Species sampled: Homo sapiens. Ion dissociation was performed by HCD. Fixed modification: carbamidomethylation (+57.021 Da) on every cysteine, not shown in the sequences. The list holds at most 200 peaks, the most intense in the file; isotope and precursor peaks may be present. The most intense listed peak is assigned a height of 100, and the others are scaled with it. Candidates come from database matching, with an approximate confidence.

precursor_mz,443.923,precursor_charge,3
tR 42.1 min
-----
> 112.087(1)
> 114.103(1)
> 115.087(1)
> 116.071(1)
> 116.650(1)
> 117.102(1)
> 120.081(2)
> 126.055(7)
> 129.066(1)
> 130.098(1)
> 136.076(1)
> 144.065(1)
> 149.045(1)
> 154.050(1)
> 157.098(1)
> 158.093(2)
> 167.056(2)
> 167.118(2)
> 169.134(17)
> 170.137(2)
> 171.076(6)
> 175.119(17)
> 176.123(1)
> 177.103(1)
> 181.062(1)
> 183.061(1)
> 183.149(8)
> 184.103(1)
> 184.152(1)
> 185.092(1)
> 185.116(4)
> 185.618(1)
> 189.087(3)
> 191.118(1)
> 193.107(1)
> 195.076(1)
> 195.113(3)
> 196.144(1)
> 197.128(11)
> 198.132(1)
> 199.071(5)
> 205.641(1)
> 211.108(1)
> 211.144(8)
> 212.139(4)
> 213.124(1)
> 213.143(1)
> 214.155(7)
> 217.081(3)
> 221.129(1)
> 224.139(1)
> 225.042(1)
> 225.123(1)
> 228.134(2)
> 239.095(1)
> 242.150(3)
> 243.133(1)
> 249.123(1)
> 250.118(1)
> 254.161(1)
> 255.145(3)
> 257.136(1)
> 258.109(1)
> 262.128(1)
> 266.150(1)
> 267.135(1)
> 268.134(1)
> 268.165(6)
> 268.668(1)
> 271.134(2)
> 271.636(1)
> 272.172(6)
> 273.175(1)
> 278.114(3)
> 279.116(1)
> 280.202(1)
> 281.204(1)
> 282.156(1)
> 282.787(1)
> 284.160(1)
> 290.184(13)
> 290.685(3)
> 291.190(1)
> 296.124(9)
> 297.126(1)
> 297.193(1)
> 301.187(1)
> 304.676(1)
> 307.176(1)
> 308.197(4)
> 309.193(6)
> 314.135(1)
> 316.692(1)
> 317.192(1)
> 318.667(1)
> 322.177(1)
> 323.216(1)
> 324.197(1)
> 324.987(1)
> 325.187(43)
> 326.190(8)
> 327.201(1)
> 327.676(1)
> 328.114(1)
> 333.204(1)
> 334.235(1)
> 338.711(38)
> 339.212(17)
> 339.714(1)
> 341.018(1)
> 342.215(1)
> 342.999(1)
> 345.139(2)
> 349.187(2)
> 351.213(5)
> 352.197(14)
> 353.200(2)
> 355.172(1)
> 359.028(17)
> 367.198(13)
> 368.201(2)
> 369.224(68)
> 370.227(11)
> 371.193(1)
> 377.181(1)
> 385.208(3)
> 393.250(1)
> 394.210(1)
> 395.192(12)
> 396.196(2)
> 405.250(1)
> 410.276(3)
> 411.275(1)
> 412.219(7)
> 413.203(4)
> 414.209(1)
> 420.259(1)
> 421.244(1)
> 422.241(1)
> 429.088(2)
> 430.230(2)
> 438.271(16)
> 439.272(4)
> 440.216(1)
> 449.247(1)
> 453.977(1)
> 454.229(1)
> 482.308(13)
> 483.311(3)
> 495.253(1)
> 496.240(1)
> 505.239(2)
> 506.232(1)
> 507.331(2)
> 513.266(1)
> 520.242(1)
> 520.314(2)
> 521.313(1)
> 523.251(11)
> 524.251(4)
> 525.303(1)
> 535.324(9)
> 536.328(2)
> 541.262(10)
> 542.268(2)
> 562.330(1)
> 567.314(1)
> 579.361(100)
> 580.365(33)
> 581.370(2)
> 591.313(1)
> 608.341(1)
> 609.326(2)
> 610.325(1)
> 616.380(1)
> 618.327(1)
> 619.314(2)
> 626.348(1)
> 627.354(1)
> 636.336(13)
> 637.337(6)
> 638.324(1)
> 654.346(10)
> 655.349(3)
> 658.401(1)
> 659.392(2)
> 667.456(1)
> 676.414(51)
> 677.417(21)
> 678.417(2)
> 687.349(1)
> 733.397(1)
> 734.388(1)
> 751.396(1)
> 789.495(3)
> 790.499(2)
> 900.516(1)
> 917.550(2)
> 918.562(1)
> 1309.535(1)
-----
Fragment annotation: 175.12: y1, 272.17: y2, 369.22: y3, 185.12: y3++, 482.31: y4, 579.36: y5, 290.18: y5++, 676.41: y6, 338.71: y6++, 789.50: y7, 917.55: y8, 217.08: b2, 314.14: b3, 413.20: b4, 541.26: b5, 654.35: b6, 751.40: b7, 158.09: y1-NH3, 254.16: y2-H2O, 255.15: y2-NH3, 351.21: y3-H2O, 352.20: y3-NH3, 562.33: y5-NH3, 659.39: y6-NH3, 199.07: b2-H2O, 296.12: b3-H2O, 395.19: b4-H2O, 523.25: b5-H2O, 636.34: b6-H2O, 189.09: a2, 385.21: a4, 513.27: a5, 626.35: a6, 157.10: internal SP-CO, 167.12: internal PP-CO, 169.13: internal PV-CO, 183.15: internal LP-CO, 185.09: internal SP, 195.11: internal PP, 197.13: internal PV, 211.14: internal LP, 214.16: internal QL-CO, 228.13: internal VQ, 242.15: internal QL, 266.15: internal SPV-H2O, 284.16: internal SPV, 308.20: internal LPP, 325.19: internal PVQ, 405.25: internal PPLP, 412.22: internal SPVQ, 438.27: internal PVQL, 535.32: internal PVQLP, 112.09: immonium R-NH3, 170.14: internal PV-CO iso1, 176.12: y1 iso1, 184.15: internal LP-CO iso1, 185.62: y3++ iso1, 198.13: internal PV iso1, 273.18: y2 iso1, 290.69: y5++ iso1, 291.19: y5++ iso2, 297.13: b3-H2O iso1, 326.19: internal PVQ iso1, 339.21: y6++ iso1, 339.71: y6++ iso2, 353.20: y3-NH3 iso1, 370.23: y3 iso1, 396.20: b4-H2O iso1, 414.21: b4 iso1, 439.27: internal PVQL iso1, 483.31: y4 iso1, 524.25: b5-H2O iso1, 536.33: internal PVQLP iso1, 542.27: b5 iso1, 580.37: y5 iso1, 581.37: y5 iso2, 637.34: b6-H2O iso1, 655.35: b6 iso1, 677.42: y6 iso1, 678.42: y6 iso2, 790.50: y7 iso1
Peptide candidates: {"ESPVQLPPLPPR": "secure, 99%"}
Modified residues: none; Share of listed intensity explained: 83%; Measured neutral mass: 1328.747 Da; Residues the ladder does not order: E1-S2